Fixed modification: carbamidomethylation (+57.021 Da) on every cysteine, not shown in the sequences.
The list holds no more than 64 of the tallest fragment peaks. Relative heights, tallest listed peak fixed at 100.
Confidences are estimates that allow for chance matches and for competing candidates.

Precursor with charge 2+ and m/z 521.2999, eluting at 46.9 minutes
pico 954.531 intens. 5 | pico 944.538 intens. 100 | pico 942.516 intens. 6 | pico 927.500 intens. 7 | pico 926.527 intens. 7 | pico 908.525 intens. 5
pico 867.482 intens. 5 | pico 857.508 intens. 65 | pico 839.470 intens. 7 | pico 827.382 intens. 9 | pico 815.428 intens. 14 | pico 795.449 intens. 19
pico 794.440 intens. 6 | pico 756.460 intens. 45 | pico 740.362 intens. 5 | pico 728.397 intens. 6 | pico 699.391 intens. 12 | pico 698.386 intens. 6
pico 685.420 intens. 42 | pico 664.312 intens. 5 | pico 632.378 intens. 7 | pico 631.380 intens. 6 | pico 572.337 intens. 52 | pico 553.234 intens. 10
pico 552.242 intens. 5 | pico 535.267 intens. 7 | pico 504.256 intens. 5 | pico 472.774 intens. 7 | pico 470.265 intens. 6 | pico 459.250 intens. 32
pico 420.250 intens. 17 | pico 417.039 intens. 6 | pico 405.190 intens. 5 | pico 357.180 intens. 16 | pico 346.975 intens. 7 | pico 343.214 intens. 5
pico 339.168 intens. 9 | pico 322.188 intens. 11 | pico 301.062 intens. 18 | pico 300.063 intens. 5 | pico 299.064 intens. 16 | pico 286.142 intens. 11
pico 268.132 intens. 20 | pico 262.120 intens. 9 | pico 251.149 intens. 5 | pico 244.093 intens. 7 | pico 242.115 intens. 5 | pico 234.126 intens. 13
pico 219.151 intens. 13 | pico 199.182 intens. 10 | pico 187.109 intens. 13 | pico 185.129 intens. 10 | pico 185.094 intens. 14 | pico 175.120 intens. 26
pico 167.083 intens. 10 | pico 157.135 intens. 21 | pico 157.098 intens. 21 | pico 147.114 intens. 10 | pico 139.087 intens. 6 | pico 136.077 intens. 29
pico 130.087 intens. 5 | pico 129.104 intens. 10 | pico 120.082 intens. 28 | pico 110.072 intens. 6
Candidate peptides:
1) PSTAILHFR (0.99)
PTMs: none | Molecular formula: C48H76N14O12 | Intensity explained: 63% | Bond coverage: 8 of 8 | Protein: Microsomal glutathione S-transferase 1 (MGST1, P10620) | Position in protein: 100-108 | Protein's organism: Homo sapiens | Neutral mass: 1040.585 Da | Order not shown by the fragments: none
Fragment matches: 110.072 = imm. H | 120.082 = imm. F | 157.098 = a2 | 157.135 = internal-AI-CO | 167.083 = b2-H2O | 175.120 = y1 | 185.094 = b2 | 185.129 = internal-AI | 268.132 = b3-H2O | 286.142 = b3 | 322.188 = y2 | 339.168 = b4-H2O | 343.214 = y5++ | 357.180 = b4 | 420.250 = y7-H2O++ | 459.250 = y3 | 470.265 = b5 | 472.774 = y8++ | 572.337 = y4 | 685.420 = y5 | 756.460 = y6 | 857.508 = y7 | 867.482 = b8 | 926.527 = y8-H2O | 944.538 = y8

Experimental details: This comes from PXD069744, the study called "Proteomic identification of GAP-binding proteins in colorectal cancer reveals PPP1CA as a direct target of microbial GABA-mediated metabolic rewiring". Sample species: Homo sapiens. Experimental condition: strain: RKO; material: cell lysate; health: colorectal cancer; treatment: glyceraldehyde 3-phosphate. The sample was digested using trypsin. Acquisition details: instrument Orbitrap Fusion Lumos, fragmentation HCD.